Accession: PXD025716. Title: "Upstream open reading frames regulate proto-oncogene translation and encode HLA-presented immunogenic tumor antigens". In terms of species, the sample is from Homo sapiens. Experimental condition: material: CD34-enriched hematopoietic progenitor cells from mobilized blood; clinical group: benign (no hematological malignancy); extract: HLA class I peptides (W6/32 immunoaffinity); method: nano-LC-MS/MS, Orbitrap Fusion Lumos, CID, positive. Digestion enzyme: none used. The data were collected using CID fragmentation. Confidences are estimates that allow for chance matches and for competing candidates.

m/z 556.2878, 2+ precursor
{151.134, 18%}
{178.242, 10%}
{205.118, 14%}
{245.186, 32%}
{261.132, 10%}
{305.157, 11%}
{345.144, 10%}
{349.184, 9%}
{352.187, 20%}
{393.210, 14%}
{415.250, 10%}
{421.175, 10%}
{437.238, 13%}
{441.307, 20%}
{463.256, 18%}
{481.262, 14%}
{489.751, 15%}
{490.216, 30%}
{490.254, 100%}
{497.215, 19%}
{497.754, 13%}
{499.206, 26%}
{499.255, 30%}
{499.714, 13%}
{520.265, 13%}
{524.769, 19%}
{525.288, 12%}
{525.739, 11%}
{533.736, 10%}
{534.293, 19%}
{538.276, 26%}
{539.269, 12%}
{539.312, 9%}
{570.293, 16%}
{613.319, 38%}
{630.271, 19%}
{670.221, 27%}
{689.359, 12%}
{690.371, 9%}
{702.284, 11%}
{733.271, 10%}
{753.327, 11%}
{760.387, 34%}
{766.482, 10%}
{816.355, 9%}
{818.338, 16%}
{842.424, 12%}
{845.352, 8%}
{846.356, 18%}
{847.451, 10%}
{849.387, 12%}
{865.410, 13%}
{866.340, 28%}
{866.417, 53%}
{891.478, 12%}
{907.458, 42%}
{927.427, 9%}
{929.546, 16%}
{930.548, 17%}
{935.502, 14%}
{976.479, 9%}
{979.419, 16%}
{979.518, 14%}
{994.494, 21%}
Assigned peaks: 205.118 = y2 +SV | 352.187 = y3 +F | 499.255 = y4 +F | 570.293 = y5 +A | 613.319 = b6 | 760.387 = b7 +F | 907.458 = b8 +F | 994.494 = b9 +S | 976.479 = b9-18
Peptide: ILADEAFFSV (0.99)
Modified residues: none; Elemental formula: C53H78N10O16; Error: +1.2 ppm; Intensity explained: 19%; Bond coverage: 5 of 9; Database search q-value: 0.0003; From protein: DNA-dependent protein kinase catalytic subunit (PRKDC, P78527); Location: 544-553; Species: Homo sapiens; Neutral mass: 1110.561 Da